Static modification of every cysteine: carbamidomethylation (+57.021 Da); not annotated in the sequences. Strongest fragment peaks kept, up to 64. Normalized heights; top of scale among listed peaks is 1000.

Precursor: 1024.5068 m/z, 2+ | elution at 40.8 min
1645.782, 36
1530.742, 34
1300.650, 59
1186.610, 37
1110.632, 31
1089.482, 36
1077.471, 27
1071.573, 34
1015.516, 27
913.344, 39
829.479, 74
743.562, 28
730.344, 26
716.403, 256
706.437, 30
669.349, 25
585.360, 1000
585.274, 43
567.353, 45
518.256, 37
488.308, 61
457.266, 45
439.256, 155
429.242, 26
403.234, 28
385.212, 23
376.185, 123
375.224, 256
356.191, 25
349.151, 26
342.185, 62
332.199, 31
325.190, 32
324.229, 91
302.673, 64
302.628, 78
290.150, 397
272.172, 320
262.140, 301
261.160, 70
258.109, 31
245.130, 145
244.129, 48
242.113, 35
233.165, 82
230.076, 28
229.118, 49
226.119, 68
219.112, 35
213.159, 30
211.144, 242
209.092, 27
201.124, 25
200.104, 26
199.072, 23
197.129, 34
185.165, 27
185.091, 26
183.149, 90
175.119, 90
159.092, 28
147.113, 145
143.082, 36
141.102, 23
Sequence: AAFLDTENDNQLMPLIDK
How sure: 99%
PTMs: none
Formula: C89H142N22O31S
Theoretical neutral mass: 2046.9932 Da
Matched intensity: 75%
Bonds covered: 14 of 17
Protein match: Ran GTPase activating protein 1 (EmuJ_000100600, A0A087VY63)
Organism: Echinococcus multilocularis
Labelled peaks:
b2+: 143.082
y1+: 147.113
internal PL-CO: 183.149
internal LD-CO: 201.124
internal PL: 211.144
internal AF: 219.112
internal LD: 229.118
internal ND: 230.076
internal FL-CO: 233.165
y2-H2O+: 244.129
internal LM: 245.130
internal FL: 261.160
y2+: 262.140
b3+: 290.150
internal PLI: 324.229
internal AFL: 332.199
internal LMP: 342.185
internal NQL: 356.191
y3+: 375.224
internal FLD: 376.185
b4+: 403.234
internal PLID: 439.256
y4+: 488.308
b5+: 518.256
y5-H2O+: 567.353
y5+: 585.360
y6+: 716.403
b7-H2O+: 730.344
y7+: 829.479
y9+: 1071.573
y10+: 1186.610
y11+: 1300.650
y13+: 1530.742
y14+: 1645.782

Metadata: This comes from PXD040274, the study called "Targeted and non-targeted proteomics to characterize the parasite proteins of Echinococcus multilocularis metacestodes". Sample from Echinococcus multilocularis. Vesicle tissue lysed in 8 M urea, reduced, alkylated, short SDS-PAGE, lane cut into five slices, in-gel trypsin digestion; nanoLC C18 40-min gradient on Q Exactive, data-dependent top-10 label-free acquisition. Conditions of this sample: material: metacestode vesicle tissue; method: nanoLC C18, Q Exactive, data-dependent label-free. Enzymatic digestion was performed using trypsin. Spectra were acquired by HCD fragmentation.